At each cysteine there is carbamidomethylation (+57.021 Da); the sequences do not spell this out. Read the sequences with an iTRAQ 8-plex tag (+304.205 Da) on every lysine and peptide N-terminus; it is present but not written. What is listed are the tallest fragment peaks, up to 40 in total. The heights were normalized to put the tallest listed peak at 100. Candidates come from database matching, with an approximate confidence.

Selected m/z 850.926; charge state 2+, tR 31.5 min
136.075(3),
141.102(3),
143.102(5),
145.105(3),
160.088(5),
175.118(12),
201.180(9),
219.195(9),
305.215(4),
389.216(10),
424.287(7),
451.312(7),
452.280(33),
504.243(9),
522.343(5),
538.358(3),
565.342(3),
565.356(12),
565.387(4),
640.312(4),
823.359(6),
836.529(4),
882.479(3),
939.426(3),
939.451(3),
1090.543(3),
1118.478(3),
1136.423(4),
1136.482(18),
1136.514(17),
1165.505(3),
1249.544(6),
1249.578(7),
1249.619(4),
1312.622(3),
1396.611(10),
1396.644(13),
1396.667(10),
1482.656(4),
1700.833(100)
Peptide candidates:
1. FLPSEFGN[Deamidated]DVDR (probable)
Modifications: deamidation on N8
Calculated mass: 1699.8360 Da
Intensity explained: 60%
Backbone bonds with an ion: 6 of 11
Observed mass: 1699.837 Da
Residues whose order the peaks leave open: P3-E5, F6-N8, V10-D11
Identified fragments: {"175.118": "y1", "305.215": "intact tag", "389.216": "y3", "424.287": "a1", "452.280": "b1", "504.243": "y4", "565.356": "b2", "823.359": "y7", "1118.478": "y10-H2O", "1136.482": "y10", "1249.578": "y11", "1312.622": "b9", "1700.833": "precursor"}

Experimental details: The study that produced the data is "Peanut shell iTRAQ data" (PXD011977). The sample comes from Arachis hypogaea. The sample: run type: fraction series; material: shell; extract: high-pH reversed-phase peptide fraction; itraq channels: mixed treatment conditions. The peptides result from digestion with trypsin. The mass spectrometer was TripleTOF 5600.